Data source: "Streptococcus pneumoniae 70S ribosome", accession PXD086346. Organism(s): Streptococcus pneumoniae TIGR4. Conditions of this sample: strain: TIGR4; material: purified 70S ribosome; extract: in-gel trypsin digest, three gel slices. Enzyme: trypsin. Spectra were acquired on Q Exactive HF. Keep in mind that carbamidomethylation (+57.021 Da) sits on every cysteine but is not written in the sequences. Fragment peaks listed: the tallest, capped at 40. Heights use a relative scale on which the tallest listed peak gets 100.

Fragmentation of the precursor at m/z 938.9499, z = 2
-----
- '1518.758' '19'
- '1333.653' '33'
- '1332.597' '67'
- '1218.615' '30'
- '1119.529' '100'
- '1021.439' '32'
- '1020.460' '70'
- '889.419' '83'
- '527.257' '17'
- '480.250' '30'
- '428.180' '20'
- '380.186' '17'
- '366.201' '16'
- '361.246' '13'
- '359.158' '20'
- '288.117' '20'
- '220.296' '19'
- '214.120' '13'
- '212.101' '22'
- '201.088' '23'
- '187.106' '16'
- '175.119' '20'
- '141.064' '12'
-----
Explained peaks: 1119.53 y_9; 889.42 y_7; 1020.46 y_8; 1218.62 y_10; 201.09 int AE; 212.10 b_3-H2O; 359.16 b_4; 175.12 y_1; 428.18 b_5-H2O; 288.12 int SAE; 1518.76 y_13; 187.11 int SV; 214.12 int VN; 141.06 b_2-H2O
Interpretation: ASAESVNVVMPYYGYAR (confidence 90%)
Elemental formula: C84H125N21O26S; Theoretical neutral mass: 1875.8825 Da; Error: +1.4 ppm; Matched intensity: 66%; Backbone bonds with an ion: 6 of 16; Protein: Ribose-phosphate pyrophosphokinase 1 (prs1, P65239); Residues: 82-98; Organism: Streptococcus pneumoniae; Neutral mass: 1875.885 Da; Order not fixed by the main ion series: A1-E4, S5-N7, P11-A16